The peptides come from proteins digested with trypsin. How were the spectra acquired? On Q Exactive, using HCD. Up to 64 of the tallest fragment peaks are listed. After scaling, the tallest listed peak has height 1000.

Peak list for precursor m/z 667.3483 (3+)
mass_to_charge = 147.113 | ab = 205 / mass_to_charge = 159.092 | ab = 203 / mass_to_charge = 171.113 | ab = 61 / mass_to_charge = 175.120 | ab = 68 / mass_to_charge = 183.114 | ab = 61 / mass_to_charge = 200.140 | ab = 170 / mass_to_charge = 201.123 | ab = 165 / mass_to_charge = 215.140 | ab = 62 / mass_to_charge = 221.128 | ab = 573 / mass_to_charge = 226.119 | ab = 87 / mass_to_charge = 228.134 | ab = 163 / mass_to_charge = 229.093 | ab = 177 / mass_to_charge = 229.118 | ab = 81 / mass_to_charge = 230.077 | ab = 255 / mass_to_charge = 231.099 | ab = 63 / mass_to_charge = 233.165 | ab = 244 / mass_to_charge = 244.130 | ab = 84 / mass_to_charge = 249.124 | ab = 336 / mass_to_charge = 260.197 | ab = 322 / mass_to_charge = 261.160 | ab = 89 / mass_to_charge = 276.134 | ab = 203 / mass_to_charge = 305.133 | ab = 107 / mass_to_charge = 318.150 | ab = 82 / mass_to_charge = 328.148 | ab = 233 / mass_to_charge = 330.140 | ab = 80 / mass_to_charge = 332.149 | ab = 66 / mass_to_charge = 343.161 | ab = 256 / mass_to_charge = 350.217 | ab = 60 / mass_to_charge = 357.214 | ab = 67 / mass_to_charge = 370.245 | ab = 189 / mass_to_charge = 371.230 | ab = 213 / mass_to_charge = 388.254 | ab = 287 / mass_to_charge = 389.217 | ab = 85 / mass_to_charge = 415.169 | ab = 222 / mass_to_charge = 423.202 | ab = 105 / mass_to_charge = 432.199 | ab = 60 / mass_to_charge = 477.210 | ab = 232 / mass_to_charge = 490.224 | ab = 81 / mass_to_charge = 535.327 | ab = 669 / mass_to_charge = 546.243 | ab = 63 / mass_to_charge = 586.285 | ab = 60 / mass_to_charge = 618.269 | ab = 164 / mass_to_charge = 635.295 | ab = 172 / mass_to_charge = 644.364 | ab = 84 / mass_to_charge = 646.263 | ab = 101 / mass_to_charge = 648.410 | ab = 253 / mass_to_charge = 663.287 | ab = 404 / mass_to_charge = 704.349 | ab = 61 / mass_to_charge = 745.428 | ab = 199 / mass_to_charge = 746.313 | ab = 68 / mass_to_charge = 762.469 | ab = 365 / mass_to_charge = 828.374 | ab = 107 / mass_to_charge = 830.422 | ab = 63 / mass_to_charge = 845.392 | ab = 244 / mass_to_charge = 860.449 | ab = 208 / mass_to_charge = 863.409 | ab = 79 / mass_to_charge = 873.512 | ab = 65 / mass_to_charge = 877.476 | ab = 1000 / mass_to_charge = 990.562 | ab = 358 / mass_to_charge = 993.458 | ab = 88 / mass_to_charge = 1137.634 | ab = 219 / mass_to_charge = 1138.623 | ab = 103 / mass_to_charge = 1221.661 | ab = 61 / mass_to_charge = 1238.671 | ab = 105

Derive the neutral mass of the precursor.
1999.023 Da, the result of (m/z minus 1.00728) times 3.

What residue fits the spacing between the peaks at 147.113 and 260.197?
Observed difference: 113.084. Matching residue: leucine or isoleucine (L/I). Residue mass: 113.084.

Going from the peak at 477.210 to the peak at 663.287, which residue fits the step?
The separation is 186.077, consistent with tryptophan (W) at residue mass 186.079.

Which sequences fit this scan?
FTNNWVTFLDNLFQLK
P(correct): 99%
Competing matches: none

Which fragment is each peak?
m/z 147.113: y1
m/z 159.092: imm(W)
m/z 183.114: int VT-H2O
m/z 200.140: int NL-CO
m/z 201.123: int VT
m/z 221.128: a2
m/z 228.134: int NL
m/z 229.093: int NN
m/z 229.118: int LD
m/z 230.077: int DN
m/z 233.165: int FL-CO
m/z 249.124: b2
m/z 260.197: y2
m/z 261.160: int FL
m/z 276.134: int FQ
m/z 330.140: int TNN
m/z 343.161: int LDN
m/z 370.245: y3-H2O
m/z 371.230: y3-NH3
m/z 388.254: y3
m/z 389.217: int LFQ
m/z 477.210: b4
m/z 535.327: y4
m/z 635.295: a5
m/z 646.263: b5-NH3
m/z 648.410: y5
m/z 663.287: b5
m/z 745.428: y6-NH3
m/z 845.392: b7-H2O
m/z 860.449: y7-NH3
m/z 863.409: b7
m/z 877.476: y7
m/z 990.562: y8
m/z 993.458: b8-NH3
m/z 1137.634: y9
m/z 1221.661: y10-NH3
m/z 1238.671: y10

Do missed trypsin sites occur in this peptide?
No.

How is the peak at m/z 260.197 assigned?
The peak at m/z 260.197 is y2: the last 2 residues (LK), charge 1+.

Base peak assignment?
Identity of m/z 877.476: y7 - the last 7 residues (DNLFQLK), charge 1+.